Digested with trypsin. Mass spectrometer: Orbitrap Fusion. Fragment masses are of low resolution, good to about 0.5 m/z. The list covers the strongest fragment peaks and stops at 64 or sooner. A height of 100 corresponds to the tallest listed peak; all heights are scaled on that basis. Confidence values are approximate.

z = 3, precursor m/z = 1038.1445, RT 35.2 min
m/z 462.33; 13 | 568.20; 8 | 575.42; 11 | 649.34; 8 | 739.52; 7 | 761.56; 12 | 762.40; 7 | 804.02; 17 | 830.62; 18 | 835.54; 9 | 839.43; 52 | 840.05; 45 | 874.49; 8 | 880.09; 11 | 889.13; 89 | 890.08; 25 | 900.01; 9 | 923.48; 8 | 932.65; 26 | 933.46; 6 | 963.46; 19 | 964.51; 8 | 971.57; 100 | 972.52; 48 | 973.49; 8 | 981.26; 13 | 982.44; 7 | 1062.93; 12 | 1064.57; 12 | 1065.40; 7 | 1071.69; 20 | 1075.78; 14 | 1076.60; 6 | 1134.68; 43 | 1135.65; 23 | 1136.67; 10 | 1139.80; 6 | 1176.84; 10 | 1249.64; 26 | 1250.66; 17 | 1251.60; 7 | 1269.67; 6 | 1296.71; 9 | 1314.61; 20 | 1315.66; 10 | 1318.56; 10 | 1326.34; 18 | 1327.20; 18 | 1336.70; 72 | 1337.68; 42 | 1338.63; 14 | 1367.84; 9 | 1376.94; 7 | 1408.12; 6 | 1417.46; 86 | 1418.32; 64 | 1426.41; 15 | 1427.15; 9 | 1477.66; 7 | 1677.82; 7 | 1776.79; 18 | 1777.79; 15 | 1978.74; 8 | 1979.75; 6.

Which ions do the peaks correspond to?
m/z 462.33: y4
m/z 575.42: y5
m/z 761.56: y7
m/z 874.49: y8
m/z 971.57: y9
m/z 1134.68: y10
m/z 1249.64: y11
m/z 1336.70: y12
m/z 900.01: y16^2+
m/z 1075.78: y19^2+
m/z 1139.80: y20^2+
m/z 649.34: b6
m/z 963.46: b9
m/z 1064.57: b10
m/z 1314.61: b12
m/z 1477.66: b13
m/z 739.52: b13^2+
m/z 804.02: b14^2+
m/z 1677.82: b15
m/z 839.43: b15^2+
m/z 1776.79: b16
m/z 889.13: b16^2+
m/z 932.65: b17^2+
m/z 1978.74: b18
m/z 1071.69: b19^2+
m/z 1176.84: b21^2+
m/z 1269.67: b23^2+
m/z 1326.34: b24^2+
m/z 1376.94: b25^2+
m/z 1426.41: b26^2+
m/z 830.62: b15-18^2+
m/z 880.09: b16-18^2+
m/z 923.48: b17-18^2+
m/z 1367.84: b25-18^2+
m/z 1417.46: b26-18^2+
m/z 1062.93: b19-18^2+ or b19-17^2+
m/z 762.40: y7 isotope
m/z 964.51: b9 isotope
m/z 972.52: y9 isotope
m/z 1065.40: b10 isotope
m/z 1135.65: y10 isotope
m/z 1250.66: y11 isotope
m/z 1315.66: b12 isotope
m/z 1337.68: y12 isotope
m/z 1777.79: b16 isotope
m/z 1979.75: b18 isotope

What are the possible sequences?
FVSADEDAQTSYYEAVSDYPLGEITVDK, firm

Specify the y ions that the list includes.
y4, y5, y7, y8, y9, y10, y11, y12, y16, y19 and y20.

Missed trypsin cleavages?
None present.

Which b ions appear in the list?
b6, b9, b10, b12, b13, b14, b15, b16, b17, b18, b19, b21, b23, b24, b25 and b26.